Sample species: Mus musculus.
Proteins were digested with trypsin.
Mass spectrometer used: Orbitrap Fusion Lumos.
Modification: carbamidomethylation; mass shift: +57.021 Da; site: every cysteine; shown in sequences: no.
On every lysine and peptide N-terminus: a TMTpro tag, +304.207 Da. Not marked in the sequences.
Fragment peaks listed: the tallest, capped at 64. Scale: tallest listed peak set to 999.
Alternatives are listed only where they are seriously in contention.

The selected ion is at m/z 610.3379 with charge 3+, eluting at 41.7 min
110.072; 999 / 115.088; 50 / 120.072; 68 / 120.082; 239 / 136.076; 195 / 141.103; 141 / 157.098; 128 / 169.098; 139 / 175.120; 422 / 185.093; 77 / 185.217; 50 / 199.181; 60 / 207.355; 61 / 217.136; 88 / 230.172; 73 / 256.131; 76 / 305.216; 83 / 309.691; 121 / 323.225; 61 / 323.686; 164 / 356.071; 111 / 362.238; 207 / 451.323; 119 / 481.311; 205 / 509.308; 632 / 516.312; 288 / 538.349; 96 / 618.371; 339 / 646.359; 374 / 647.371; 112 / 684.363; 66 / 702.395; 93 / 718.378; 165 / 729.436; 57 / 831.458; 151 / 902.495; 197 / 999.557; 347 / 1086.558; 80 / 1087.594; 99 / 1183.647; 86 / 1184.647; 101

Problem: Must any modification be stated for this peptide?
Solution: Negative.

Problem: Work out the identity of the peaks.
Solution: 175.12 y1 +R, 516.31 y4 +LID, 718.38 y6 +SD, 831.46 y7 +L, 902.50 y8 +A, 999.56 y9 +P, 1086.56 y10 +S, 1183.65 y11 +P, 362.24 b1 +G, 509.31 b2 +F, 646.36 b3 +H, 323.69 b3++, 481.31 a2, 618.37 a3, 141.10 int(PA-CO), 157.10 int(PS-CO), 169.10 int(PA), 185.09 int(PS), 256.13 int(SPA), 110.07 Imm-H, 120.08 Imm-F, 305.22 whole tag, 1184.65 y11 isotope

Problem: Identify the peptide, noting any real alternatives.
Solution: {"GFHPSPALSDLIDR": "99%"}

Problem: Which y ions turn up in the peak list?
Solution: y1, y4, y6, y7, y8, y9, y10 and y11.

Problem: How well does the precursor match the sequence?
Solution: Compared with the calculated m/z (610.3341), the error amounts to +6.3 ppm.

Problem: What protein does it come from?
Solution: Muscular LMNA-interacting protein (Mlip, Q5FW52), residues 583 to 596.

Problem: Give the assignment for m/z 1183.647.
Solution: The m/z 1183.647 peak is y11, meaning the last 11 residues (PSPALSDLIDR), charge 1+.